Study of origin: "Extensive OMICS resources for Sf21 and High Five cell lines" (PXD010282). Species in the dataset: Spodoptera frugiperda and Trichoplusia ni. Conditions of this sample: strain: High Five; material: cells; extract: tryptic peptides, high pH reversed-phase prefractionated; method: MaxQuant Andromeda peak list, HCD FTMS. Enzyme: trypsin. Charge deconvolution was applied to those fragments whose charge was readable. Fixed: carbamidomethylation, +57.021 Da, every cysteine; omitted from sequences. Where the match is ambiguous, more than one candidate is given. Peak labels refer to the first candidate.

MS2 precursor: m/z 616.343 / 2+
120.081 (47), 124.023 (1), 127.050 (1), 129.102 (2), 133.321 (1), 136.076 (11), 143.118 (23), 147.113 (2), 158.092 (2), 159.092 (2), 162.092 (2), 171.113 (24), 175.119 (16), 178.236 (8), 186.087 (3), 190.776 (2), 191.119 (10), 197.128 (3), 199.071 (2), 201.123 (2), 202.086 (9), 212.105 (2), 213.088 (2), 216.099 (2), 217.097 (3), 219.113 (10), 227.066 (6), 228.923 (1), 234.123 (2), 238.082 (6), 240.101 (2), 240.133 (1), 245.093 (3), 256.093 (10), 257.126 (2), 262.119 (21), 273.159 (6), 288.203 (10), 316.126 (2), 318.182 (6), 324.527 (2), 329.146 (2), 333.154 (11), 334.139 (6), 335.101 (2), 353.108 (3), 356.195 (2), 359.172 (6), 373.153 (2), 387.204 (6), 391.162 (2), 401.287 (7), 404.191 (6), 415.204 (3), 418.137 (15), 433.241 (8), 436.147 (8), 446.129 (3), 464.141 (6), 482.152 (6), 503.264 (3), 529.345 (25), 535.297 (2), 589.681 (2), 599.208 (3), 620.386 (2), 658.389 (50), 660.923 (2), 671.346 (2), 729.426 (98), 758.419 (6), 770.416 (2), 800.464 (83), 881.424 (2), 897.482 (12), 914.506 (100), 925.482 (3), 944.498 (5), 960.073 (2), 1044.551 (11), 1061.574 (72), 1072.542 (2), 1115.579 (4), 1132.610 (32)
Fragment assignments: 175.119 [y1 +R], 288.203 [y2 +L], 401.287 [y3 +L], 529.345 [y4 +Q], 658.389 [y5 +E], 729.426 [y6 +A], 800.464 [y7 +A], 914.506 [y8 +N], 1061.574 [y9 +F], 1132.610 [y10 +A], 171.113 [b2 +VA], 318.182 [b3 +F], 503.264 [b5 +NA], 158.092 [y1-NH3], 897.482 [y8-NH3], 1044.551 [y9-NH3], 1115.579 [y10-NH3], 143.118 [a2], 186.087 [int NA], 191.119 [int AF-CO], 219.113 [int AF], 234.123 [int FN-CO], 257.126 [int NAA], 262.119 [int FN], 329.146 [int AEQ], 333.154 [int AFN], 404.191 [int AFNA], 120.081 [imm. F]
Candidate: VAFNAAEQLLR (confidence 99%)
Chemical formula: C55H90N16O16; Monoisotopic mass: 1230.6721 Da; Order not fixed by the main ion series: none